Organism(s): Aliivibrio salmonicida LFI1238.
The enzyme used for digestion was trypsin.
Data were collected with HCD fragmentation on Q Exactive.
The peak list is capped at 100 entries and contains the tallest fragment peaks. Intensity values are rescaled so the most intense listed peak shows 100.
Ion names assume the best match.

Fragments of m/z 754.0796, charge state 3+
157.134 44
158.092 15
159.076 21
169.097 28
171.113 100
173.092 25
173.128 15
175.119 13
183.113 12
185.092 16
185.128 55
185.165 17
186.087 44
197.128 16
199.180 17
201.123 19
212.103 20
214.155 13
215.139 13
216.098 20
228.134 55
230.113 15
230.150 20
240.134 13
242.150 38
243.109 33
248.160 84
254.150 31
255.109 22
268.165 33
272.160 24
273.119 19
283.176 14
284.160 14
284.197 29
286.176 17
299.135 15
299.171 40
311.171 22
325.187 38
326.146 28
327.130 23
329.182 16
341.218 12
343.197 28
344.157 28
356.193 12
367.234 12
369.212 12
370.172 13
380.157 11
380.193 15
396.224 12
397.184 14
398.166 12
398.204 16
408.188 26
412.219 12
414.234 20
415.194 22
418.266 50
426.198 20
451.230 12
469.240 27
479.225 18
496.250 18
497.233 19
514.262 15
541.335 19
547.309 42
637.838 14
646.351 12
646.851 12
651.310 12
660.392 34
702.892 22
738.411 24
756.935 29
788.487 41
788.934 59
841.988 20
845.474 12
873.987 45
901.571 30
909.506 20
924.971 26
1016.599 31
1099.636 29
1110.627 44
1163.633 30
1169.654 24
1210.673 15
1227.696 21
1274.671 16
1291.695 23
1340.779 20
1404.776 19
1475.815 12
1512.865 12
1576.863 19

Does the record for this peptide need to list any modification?
Yes, namely oxidation on M13.

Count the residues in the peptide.
Peptide length = 22 residues.

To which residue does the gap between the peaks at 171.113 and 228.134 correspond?
The observed gap, 57.021, agrees with the residue mass of glycine (G), 57.021.

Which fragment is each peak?
  248.160 y2 +TK
  418.266 y4 +GI
  547.309 y5 +E
  660.392 y6 +I
  788.487 y7 +K
  901.571 y8 +I
  1016.599 y9 +D
  1163.633 y10 +M[Oxidation]
  1291.695 y11 +Q
  646.351 y11++
  1404.776 y12 +L
  702.892 y12++
  1475.815 y13 +A
  738.411 y13++
  1576.863 y14 +T
  788.934 y14++
  845.474 y15++ +I
  873.987 y16++ +G
  909.506 y17++ +A
  171.113 b2 +VA
  228.134 b3 +G
  329.182 b4 +T
  514.262 b6 +NA
  230.150 y2-H2O
  201.123 y4-NH3++
  1099.636 y10-CH4SO
  1227.696 y11-CH4SO
  1274.671 y11-NH3
  637.838 y11-NH3++
  1340.779 y12-CH4SO
  1512.865 y14-CH4SO
  756.935 y14-CH4SO++
  841.988 y16-CH4SO++
  311.171 b4-H2O
  426.198 b5-NH3
  496.250 b6-H2O
  497.233 b6-NH3
  212.103 AGT-H2O internal
  230.113 AGT internal
  242.150 AGI internal
  243.109 NAG internal
  254.150 GIT-H2O internal
  255.109 GTN-H2O internal
  268.165 ITA-H2O internal
  272.160 GIT internal
  273.119 GTN internal
  286.176 ITA internal
  343.197 AGIT internal
  344.157 AGTN internal
  356.193 NAGI internal
  414.234 TALQ internal
  646.851 y11++ isotope

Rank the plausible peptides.
VAGTNAGITALQM[Oxidation]DIKIEGITK (prob. 99%)